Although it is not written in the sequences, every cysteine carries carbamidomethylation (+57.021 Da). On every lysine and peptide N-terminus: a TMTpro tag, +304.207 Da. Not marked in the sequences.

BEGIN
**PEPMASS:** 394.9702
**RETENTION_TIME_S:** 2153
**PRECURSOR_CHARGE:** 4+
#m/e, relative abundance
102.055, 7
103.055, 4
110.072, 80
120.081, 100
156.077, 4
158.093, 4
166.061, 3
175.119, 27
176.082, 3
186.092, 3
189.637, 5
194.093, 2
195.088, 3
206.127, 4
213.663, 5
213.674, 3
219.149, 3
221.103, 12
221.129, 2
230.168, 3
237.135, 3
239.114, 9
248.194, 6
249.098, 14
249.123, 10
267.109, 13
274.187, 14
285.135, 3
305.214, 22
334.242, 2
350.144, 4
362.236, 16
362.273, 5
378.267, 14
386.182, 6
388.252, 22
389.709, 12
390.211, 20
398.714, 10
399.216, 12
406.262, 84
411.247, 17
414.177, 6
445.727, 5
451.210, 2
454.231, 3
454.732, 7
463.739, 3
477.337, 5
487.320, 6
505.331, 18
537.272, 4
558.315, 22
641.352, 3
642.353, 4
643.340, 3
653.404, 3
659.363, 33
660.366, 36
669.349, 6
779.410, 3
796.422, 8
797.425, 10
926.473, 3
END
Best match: TVFEHTFHVR
Match probability: 99%
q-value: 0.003; Protein's organism: Homo sapiens; Measured neutral mass: 1575.852 Da; Cleavage: one end was not made by the enzyme; Stretches of unproven order: F3-E4
Peak annotations: {"imm. F": 120.081, "b1": 406.262, "imm. H": 110.072, "y5": 659.363, "y1": 175.119, "y4": 558.315, "intact tag": 305.214, "b2": 505.331, "y3": 411.247, "y2": 274.187, "a1": 378.267, "int EH-H2O": 249.098, "int EH": 267.109, "int HT-H2O": 221.103, "y6-H2O++": 389.709, "int TF": 249.123, "y6++": 398.714, "int HT": 239.114, "y6": 796.422, "imm. E": 102.055, "int FEH": 414.177, "b2-H2O": 487.320, "int HTF": 386.182, "a2": 477.337, "y3++": 206.127, "y1-NH3": 158.093, "y5-H2O": 641.352, "int HV": 237.135, "int FH": 285.135, "y7-H2O++": 454.231, "b8-H2O++": 643.340, "int TF-CO": 221.129}

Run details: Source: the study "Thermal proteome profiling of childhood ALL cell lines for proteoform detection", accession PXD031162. The sample under study is from Homo sapiens. Experimental condition: material: cells; health: childhood B cell precursor acute lymphoblastic leukemia; extract: soluble protein after heat treatment; fraction: 55. The digest was prepared with trypsin. The instrument was Q Exactive HF, and the fragmentation method was HCD.